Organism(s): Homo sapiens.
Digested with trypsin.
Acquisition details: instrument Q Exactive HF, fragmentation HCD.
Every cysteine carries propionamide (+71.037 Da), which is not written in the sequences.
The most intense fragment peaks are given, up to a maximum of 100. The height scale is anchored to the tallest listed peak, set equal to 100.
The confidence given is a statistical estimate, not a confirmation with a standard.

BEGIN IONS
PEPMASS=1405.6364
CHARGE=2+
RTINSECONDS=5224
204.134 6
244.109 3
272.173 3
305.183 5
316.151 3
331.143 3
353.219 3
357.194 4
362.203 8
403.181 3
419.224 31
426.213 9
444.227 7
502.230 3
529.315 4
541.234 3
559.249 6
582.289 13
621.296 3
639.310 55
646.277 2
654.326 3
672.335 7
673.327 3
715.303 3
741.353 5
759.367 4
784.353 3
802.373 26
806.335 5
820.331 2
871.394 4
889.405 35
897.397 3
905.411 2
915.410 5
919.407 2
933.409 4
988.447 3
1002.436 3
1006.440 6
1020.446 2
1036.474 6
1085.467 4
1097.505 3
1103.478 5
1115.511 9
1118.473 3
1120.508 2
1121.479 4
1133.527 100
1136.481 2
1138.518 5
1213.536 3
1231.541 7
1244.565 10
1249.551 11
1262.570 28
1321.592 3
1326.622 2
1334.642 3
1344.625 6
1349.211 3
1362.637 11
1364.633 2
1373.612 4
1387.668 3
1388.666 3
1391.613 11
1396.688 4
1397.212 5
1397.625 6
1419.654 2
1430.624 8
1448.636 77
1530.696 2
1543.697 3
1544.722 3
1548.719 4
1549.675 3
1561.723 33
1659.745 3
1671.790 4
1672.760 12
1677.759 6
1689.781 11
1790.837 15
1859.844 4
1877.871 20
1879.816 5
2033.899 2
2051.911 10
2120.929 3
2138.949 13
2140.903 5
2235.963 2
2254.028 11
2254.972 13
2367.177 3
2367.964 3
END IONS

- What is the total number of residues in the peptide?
  Residues: 26.

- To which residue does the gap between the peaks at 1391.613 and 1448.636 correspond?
  The interval measures 57.023 and matches glycine (G), residue mass 57.021.

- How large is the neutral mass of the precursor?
  Computed: 2809.258 Da. Method: (m/z − 1.00728) × 2.

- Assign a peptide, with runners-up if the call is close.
  IGWSLDSCSTQLGEEPFSYGYGGTGK (95%)

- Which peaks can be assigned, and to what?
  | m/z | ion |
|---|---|
| 204.134 | y2+ |
| 244.109 | int(GW) |
| 305.183 | y3+ |
| 316.151 | int(SLD) |
| 331.143 | int(GWS) |
| 357.194 | b3+ |
| 362.203 | y4+ |
| 403.181 | int(SLDS) |
| 419.224 | y5+ |
| 426.213 | b4-H2O+ |
| 444.227 | b4+ |
| 502.230 | int(WSLD) |
| 582.289 | y6+ |
| 621.296 | y7-H2O+ |
| 639.310 | y7+ |
| 654.326 | b6-H2O+ |
| 672.335 | b6+ |
| 741.353 | b7-H2O+ |
| 759.367 | b7+ |
| 802.373 | y8+ |
| 871.394 | y9-H2O+ |
| 889.405 | y9+ |
| 915.410 | b8-H2O+ |
| 933.409 | b8+ |
| 1002.436 | b9-H2O+ |
| 1020.446 | b9+ |
| 1036.474 | y10+ |
| 1103.478 | b10-H2O+ |
| 1115.511 | y11-H2O+ |
| 1118.473 | y21-H2O++ |
| 1133.527 | y11+ |
| 1231.541 | b11-H2O+ |
| 1244.565 | y12-H2O+ |
| 1249.551 | b11+ |
| 1262.570 | y12+ |
| 1334.642 | a12+ |
| 1344.625 | b12-H2O+ |
| 1362.637 | b12+ |
| 1373.612 | y13-H2O+ |
| 1391.613 | y13+ |
| 1419.654 | b13+ |
| 1430.624 | y14-H2O+ |
| 1448.636 | y14+ |
| 1530.696 | b14-H2O+ |
| 1543.697 | y15-H2O+ |
| 1561.723 | y15+ |
| 1659.745 | b15-H2O+ |
| 1672.760 | y16-NH3+ |
| 1677.759 | b15+ |
| 1689.781 | y16+ |
| 1790.837 | y17+ |
| 1859.844 | y18-H2O+ |
| 1877.871 | y18+ |
| 2033.899 | y19-H2O+ |
| 2051.911 | y19+ |
| 2120.929 | y20-H2O+ |
| 2138.949 | y20+ |
| 2235.963 | y21-H2O+ |

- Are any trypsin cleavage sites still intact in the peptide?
  No missed cleavages.